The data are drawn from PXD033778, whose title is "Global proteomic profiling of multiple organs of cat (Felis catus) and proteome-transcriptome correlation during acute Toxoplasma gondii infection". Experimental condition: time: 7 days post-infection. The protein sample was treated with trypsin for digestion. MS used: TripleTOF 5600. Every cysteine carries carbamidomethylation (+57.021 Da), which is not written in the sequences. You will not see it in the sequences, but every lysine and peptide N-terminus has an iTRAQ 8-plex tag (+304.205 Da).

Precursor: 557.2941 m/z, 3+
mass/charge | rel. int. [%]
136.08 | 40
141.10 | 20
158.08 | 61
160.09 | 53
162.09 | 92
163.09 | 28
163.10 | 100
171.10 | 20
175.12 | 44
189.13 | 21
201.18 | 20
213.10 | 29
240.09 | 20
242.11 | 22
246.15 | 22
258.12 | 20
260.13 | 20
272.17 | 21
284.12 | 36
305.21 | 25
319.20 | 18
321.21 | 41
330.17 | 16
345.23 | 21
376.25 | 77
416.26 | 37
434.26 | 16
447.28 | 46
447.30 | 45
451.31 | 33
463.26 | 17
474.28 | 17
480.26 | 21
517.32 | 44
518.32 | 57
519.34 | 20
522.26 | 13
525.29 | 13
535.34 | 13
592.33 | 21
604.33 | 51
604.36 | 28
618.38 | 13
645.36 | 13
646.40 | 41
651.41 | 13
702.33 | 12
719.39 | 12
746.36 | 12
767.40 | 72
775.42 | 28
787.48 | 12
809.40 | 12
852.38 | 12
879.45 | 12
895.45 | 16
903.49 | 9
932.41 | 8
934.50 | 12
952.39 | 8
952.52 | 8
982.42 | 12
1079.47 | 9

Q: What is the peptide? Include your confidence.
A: AAAQEQYSTAVAR (99%)

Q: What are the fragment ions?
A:
175.12: y1
246.15: y2
345.23: y3
416.26: y4
517.32: y5
604.33: y6
767.40: y7
895.45: y8
376.25: b1
518.32: b3
775.42: b5
903.49: b6
136.08: imm(Y)
305.21: tag ion

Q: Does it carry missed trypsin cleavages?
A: None present.

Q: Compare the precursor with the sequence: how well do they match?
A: With a calculated m/z of 557.2985, the error comes to -8.0 ppm.